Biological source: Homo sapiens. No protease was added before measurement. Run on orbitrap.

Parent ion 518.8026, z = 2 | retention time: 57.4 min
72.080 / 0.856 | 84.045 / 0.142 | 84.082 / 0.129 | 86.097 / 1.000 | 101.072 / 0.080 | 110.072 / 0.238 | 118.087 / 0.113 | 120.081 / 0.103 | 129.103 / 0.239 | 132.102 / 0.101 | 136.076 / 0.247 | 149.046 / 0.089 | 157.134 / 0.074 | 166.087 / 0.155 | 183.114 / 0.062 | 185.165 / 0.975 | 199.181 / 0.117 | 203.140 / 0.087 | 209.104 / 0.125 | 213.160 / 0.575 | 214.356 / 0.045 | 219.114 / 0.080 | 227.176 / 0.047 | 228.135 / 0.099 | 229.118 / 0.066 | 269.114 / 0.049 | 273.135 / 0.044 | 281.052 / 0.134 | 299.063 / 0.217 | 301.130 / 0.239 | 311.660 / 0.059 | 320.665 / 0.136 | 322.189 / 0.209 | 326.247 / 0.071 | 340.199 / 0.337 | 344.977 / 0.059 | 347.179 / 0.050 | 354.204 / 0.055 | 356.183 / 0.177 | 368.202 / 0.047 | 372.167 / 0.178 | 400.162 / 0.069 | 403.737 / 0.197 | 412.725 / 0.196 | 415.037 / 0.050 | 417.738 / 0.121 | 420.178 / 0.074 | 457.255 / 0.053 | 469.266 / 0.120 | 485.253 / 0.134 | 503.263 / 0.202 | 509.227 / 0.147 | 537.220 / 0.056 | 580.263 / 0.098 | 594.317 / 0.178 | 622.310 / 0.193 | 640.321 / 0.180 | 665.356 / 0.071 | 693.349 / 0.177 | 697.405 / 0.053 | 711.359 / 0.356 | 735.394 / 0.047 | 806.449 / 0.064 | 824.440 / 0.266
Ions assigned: 86.097 = L/I immonium, 185.165 = a2, 72.080 = V immonium, 213.160 = b2, 711.359 = y6, 340.199 = y3, 824.440 = y7, 136.076 = Y immonium, 301.130 = internal HY, 110.072 = H immonium, 322.189 = y3-H2O, 503.263 = y4, 412.725 = y7²⁺, 640.321 = y5, 372.167 = internal AHY, 356.183 = y6²⁺, 509.227 = internal AHYH, 320.665 = y5²⁺, 485.253 = y4-H2O, 209.104 = internal AH, 417.738 = b7²⁺, 469.266 = y8²⁺, 199.181 = internal LL-CO, 132.102 = y1, 203.140 = y2, 326.247 = b3, 697.405 = b6, 227.176 = internal LL, 273.135 = internal HY-CO
ID: VLLAHYHAL 99%
PTMs: none
Chemical formula: C50H77N13O11
Taxon: Homo sapiens
Precursor neutral mass: 1035.591 Da